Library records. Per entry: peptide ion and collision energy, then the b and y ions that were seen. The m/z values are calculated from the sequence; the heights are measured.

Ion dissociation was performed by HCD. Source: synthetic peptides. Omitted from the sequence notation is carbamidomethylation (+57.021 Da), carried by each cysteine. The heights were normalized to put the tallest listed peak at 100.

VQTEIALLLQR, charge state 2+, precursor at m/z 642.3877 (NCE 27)
175.119 Th, 4 [y1]
228.134 Th, 48 [b2]
303.178 Th, 6 [y2]
329.182 Th, 8 [b3]
416.262 Th, 11 [y3]
458.225 Th, 7 [b4]
529.346 Th, 16 [y4]
571.309 Th, 2 [b5]
592.854 Th, 3 [y10²⁺]
642.430 Th, 16 [y5]
713.467 Th, 40 [y6]
755.430 Th, 2 [b7]
826.551 Th, 27 [y7]
868.514 Th, 2 [b8]
955.594 Th, 19 [y8]
1056.641 Th, 100 [y9]

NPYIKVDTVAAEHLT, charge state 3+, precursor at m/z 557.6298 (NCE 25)
120.066 Th, 7 [y1]
212.103 Th, 11 [b2]
233.150 Th, 6 [y2]
285.648 Th, 3 [y5²⁺]
321.166 Th, 25 [y6²⁺]
370.208 Th, 8 [y3]
370.701 Th, 10 [y7²⁺]
375.166 Th, 9 [b3]
415.724 Th, 6 [b7²⁺]
421.224 Th, 2 [y8²⁺]
466.248 Th, 9 [b8²⁺]
488.250 Th, 4 [b4]
499.251 Th, 16 [y4]
515.782 Th, 11 [b9²⁺]
551.301 Th, 7 [b10²⁺]
570.288 Th, 44 [y5]
586.819 Th, 2 [b11²⁺]
592.320 Th, 8 [y11²⁺]
616.345 Th, 1 [b5]
641.325 Th, 100 [y6]
648.862 Th, 13 [y12²⁺]
651.340 Th, 2 [b12²⁺]
715.414 Th, 2 [b6]
719.870 Th, 9 [b13²⁺]
730.393 Th, 21 [y13²⁺]
740.394 Th, 8 [y7]
776.412 Th, 1 [b14²⁺]
778.920 Th, 5 [y14²⁺]
830.441 Th, 3 [b7]
841.441 Th, 3 [y8]
931.488 Th, 7 [b8]
956.468 Th, 3 [y9]
1030.557 Th, 3 [b9]
1055.537 Th, 2 [y10]

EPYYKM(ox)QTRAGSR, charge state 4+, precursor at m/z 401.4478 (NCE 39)
175.119 Th, 100 [y1]
262.151 Th, 7 [y2]
273.659 Th, 10 [y5²⁺]
319.172 Th, 23 [y3]
324.183 Th, 53 [y6²⁺]
350.854 Th, 20 [y9³⁺]
388.212 Th, 87 [y7²⁺]
390.210 Th, 50 [y4]
405.208 Th, 10 [y10³⁺]
461.730 Th, 67 [y8²⁺]
525.777 Th, 40 [y9²⁺]
607.309 Th, 17 [y10²⁺]

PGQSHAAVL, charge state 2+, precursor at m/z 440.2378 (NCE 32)
132.102 Th, 18 [y1]
155.081 Th, 5 [b2]
231.170 Th, 14 [y2]
254.119 Th, 56 [b5²⁺]
283.140 Th, 4 [b3]
289.638 Th, 100 [b6²⁺]
325.156 Th, 92 [b7²⁺]
370.172 Th, 3 [b4]
374.690 Th, 8 [b8²⁺]
507.231 Th, 20 [b5]
510.303 Th, 2 [y5]
578.268 Th, 17 [b6]
649.305 Th, 40 [b7]
748.374 Th, 8 [b8]
782.416 Th, 6 [y8]

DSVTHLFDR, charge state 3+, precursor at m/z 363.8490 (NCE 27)
175.119 Th, 28 [y1]
203.066 Th, 13 [b2]
275.653 Th, 3 [y4²⁺]
290.146 Th, 12 [y2]
344.182 Th, 92 [y5²⁺]
394.706 Th, 100 [y6²⁺]
437.214 Th, 55 [y3]
444.240 Th, 20 [y7²⁺]
487.756 Th, 11 [y8²⁺]
550.298 Th, 95 [y4]
687.357 Th, 27 [y5]
788.405 Th, 15 [y6]

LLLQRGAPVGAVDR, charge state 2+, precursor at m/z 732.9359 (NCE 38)
175.119 Th, 100 [y1]
227.175 Th, 40 [b2]
290.146 Th, 8 [y2]
340.259 Th, 6 [b3]
357.201 Th, 3 [y7²⁺]
376.742 Th, 3 [b7²⁺]
389.214 Th, 3 [y3]
425.269 Th, 3 [b8²⁺]
468.318 Th, 2 [b4]
474.803 Th, 2 [b9²⁺]
499.281 Th, 3 [y10²⁺]
503.314 Th, 3 [b10²⁺]
517.273 Th, 12 [y5]
563.310 Th, 6 [y11²⁺]
616.341 Th, 3 [y6]
619.852 Th, 4 [y12²⁺]
624.419 Th, 12 [b5]
676.394 Th, 2 [y13²⁺]
681.441 Th, 5 [b6]
713.394 Th, 44 [y7]
752.478 Th, 19 [b7]
784.431 Th, 11 [y8]
841.453 Th, 57 [y9]
948.599 Th, 6 [b9]
1005.620 Th, 11 [b10]
1076.657 Th, 15 [b11]
1175.726 Th, 4 [b12]
1290.753 Th, 44 [b13]

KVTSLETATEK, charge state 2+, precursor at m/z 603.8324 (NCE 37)
147.113 Th, 42 [y1]
228.171 Th, 22 [b2]
276.155 Th, 19 [y2]
329.218 Th, 8 [b3]
377.203 Th, 44 [y3]
448.240 Th, 31 [y4]
529.334 Th, 6 [b5]
549.288 Th, 44 [y5]
658.377 Th, 6 [b6]
678.330 Th, 33 [y6]
759.425 Th, 6 [b7]
791.415 Th, 25 [y7]
830.462 Th, 6 [b8]
878.447 Th, 36 [y8]
931.509 Th, 6 [b9]
979.494 Th, 100 [y9]
1060.552 Th, 8 [b10]
1078.563 Th, 33 [y10]

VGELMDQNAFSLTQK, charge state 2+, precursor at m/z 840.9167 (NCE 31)
147.113 Th, 20 [y1]
157.097 Th, 42 [b2]
275.171 Th, 21 [y2]
286.140 Th, 100 [b3]
376.219 Th, 53 [y3]
399.224 Th, 26 [b4]
489.303 Th, 24 [y4]
530.264 Th, 7 [b5]
576.335 Th, 66 [y5]
645.291 Th, 7 [b6]
723.404 Th, 38 [y6]
794.441 Th, 36 [y7]
908.484 Th, 51 [y8]
958.430 Th, 8 [b9]
1036.542 Th, 26 [y9]
1105.498 Th, 6 [b10]
1151.569 Th, 92 [y10]
1282.610 Th, 79 [y11]
1395.694 Th, 15 [y12]